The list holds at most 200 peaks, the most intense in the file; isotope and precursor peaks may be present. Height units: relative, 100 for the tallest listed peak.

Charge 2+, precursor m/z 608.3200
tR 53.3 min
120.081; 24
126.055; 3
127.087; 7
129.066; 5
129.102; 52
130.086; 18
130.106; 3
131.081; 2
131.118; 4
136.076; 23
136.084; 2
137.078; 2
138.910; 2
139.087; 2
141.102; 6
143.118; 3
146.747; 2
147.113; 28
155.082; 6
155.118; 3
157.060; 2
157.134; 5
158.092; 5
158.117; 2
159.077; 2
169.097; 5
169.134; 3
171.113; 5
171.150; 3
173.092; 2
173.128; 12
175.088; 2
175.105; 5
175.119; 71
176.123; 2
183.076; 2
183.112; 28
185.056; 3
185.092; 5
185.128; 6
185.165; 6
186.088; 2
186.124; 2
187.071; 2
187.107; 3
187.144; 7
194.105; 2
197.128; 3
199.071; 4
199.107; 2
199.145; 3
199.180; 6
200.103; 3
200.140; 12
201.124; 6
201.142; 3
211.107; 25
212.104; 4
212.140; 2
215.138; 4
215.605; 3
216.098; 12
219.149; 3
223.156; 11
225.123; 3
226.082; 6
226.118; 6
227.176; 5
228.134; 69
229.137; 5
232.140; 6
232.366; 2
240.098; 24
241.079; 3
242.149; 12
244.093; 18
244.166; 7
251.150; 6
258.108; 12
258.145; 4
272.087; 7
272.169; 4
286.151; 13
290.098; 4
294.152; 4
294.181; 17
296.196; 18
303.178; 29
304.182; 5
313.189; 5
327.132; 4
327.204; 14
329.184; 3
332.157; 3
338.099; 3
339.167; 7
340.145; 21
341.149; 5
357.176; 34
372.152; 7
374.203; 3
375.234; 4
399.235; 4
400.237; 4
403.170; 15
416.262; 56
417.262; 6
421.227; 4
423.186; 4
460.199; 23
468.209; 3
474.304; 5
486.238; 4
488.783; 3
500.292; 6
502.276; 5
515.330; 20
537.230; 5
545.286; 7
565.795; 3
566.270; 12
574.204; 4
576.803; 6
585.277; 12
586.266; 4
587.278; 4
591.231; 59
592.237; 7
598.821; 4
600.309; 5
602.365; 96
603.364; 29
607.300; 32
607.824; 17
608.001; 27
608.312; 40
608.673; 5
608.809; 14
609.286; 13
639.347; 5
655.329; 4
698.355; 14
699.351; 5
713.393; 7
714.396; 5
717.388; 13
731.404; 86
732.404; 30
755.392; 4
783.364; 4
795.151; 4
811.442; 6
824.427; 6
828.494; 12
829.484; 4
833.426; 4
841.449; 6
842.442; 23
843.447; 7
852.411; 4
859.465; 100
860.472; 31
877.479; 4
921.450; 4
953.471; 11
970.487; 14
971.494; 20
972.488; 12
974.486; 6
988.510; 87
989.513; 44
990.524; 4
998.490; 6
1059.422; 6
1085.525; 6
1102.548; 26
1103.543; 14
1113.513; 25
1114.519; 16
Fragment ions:
mz,ion
175.119,y(1)
303.178,y(2)
416.262,y(3)
515.330,y(4)
602.365,y(5)
731.404,y(6)
859.465,y(7)
988.510,y(8)
1102.548,y(9)
228.134,b(2)
357.176,b(3)
158.092,y(1)-NH3
286.151,y(2)-NH3
399.235,y(3)-NH3
713.393,y(6)-H2O
841.449,y(7)-H2O
842.442,y(7)-NH3
421.227,y(7)-H2O 2+
970.487,y(8)-H2O
486.238,y(8)-NH3 2+
1085.525,y(9)-NH3
211.107,b(2)-NH3
339.167,b(3)-H2O
468.209,b(4)-NH3
200.140,a(2)
329.184,a(3)
169.097,int(SV-H2O)
187.107,int(SV)
216.098,int(NE-CO)
226.082,int(NE-H2O)
240.098,int(EQ-H2O)
242.149,int(LQ)
244.093,int(NE)
258.108,int(EQ)
372.152,int(NEQ)
176.123,y(1) 13C
201.142,a(2) 13C
229.137,b(2) 13C
304.182,y(2) 13C
417.262,y(3) 13C
603.364,y(5) 13C
714.396,y(6)-H2O 13C
732.404,y(6) 13C
843.447,y(7)-NH3 13C
860.472,y(7) 13C
989.513,y(8) 13C
990.524,y(8) 13C2
1103.543,y(9) 13C
Sequence: LNEQQ[Deamidated]SVLQR, probability 99%
Mods: deamidation on Q5
Elemental formula: C50H86N16O19
Calculated mass: 1214.6255 Da
Intensity explained: 51%
Neutral mass: 1214.625 Da

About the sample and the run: The biological material was derived from Homo sapiens. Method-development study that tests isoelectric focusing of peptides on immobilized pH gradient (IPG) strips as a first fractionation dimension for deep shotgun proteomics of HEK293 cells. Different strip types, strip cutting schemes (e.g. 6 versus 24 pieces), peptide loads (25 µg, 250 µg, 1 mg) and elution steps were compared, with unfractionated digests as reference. Recorded for this sample: run type: fraction series; strain: HEK293; material: cells; dose: 250 µg peptide; fraction: 05. Protease: trypsin. How were the ions fragmented? By HCD.